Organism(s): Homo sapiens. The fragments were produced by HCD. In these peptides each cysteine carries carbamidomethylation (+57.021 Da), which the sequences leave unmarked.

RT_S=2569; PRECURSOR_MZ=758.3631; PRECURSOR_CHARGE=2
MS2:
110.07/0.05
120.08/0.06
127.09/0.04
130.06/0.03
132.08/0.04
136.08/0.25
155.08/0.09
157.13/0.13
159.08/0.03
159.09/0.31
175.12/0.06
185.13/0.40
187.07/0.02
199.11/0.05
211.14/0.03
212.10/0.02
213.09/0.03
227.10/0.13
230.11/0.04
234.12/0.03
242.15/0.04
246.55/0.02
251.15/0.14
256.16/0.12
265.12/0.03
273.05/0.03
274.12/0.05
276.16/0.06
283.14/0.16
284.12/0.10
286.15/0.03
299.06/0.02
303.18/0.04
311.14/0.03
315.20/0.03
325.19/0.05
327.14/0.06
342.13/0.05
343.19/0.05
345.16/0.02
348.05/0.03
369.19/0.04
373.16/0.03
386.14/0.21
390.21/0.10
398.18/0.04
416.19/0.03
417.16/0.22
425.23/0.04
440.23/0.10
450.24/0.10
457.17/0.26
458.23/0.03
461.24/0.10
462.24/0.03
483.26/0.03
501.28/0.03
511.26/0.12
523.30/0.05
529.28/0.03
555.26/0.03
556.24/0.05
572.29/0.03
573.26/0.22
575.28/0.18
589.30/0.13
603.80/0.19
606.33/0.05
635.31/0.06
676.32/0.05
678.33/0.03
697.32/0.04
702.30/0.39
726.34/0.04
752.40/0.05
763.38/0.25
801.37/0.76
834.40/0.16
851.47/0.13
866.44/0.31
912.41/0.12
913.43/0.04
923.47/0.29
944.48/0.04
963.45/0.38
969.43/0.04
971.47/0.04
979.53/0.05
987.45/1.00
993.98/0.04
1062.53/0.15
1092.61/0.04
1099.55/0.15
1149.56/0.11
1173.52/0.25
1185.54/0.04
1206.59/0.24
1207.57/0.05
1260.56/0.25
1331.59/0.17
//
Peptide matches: {"LAASWWVERPEDG": "99%"}
Calculated monoisotopic mass: 1514.7154 Da
Explained intensity: 46%
Protein match: Immunoglobulin superfamily member 8 (IGSF8, Q969P0)
Location: 475-487
Taxon: Homo sapiens
Measured neutral mass: 1514.712 Da
Order not shown by the fragments: L1-A2, P10-G13
Labelled peaks: 157.13 (a_2), 159.09 (imm. W), 185.13 (b_2), 199.11 (PE-CO internal), 212.10 (AAS-H2O internal), 227.10 (PE internal), 230.11 (AAS internal), 256.16 (b_3), 274.12 (SW internal), 286.15 (WV internal), 315.20 (a_4), 325.19 (b_4-H2O), 342.13 (PED internal), 343.19 (b_4), 373.16 (WW internal), 416.19 (AASW internal), 417.16 (y_4), 501.28 (a_5), 511.26 (b_5-H2O), 529.28 (b_5), 573.26 (y_5), 702.30 (y_6), 801.37 (y_7), 969.43 (y_8-H2O), 987.45 (y_8), 1099.55 (b_9), 1173.52 (y_9), 1260.56 (y_10), 1331.59 (y_11)